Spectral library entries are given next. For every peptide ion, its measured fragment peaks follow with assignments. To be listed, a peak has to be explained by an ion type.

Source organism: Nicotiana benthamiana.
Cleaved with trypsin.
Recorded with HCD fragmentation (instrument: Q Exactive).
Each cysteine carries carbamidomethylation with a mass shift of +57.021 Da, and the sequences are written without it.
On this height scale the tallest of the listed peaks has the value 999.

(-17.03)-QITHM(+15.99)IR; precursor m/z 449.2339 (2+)
158.092 50 y_1-NH3
175.119 222 y_1
197.128 300 a_2
225.123 47 b_2
254.653 311 y_4-CH4SO^2+
286.652 266 y_4^2+
288.203 196 y_2
305.177 203 y_5-CH4SO^2+
326.172 42 b_3
337.176 197 y_5^2+
371.240 468 y_3-CH4SO
417.234 999 prec-CH4SO^2+
435.237 377 y_3
440.230 41 prec-H2O^2+
463.229 177 b_4
508.299 220 y_4-CH4SO
546.266 62 b_5-CH4SO
572.295 178 y_4
609.346 132 y_5-CH4SO
610.264 50 b_5
673.342 99 y_5
P(correct): 99%

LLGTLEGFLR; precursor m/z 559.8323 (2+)
175.119 137 y_1
199.180 506 a_2
227.175 144 b_2
492.294 167 y_4
621.335 245 y_5
734.417 205 y_6
892.489 999 y_8
1005.572 149 y_9
P(correct): 99%

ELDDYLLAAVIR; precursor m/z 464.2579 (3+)
175.118 289 y_1
242.150 96 int. AAV
271.176 99 y_2-NH3
288.202 203 y_2
387.272 241 y_3
455.175 201 b_4-H2O
458.308 567 y_4
529.344 999 y_5
618.245 124 b_5-H2O
636.257 103 b_5
642.426 539 y_6
P(correct): 99%

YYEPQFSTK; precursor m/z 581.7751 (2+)
226.119 173 int. PQ
299.138 999 a_2
327.134 211 b_2
482.259 148 y_4
610.311 136 y_5
707.369 966 y_6
818.406 363 y_7-H2O
836.410 376 y_7
P(correct): 99%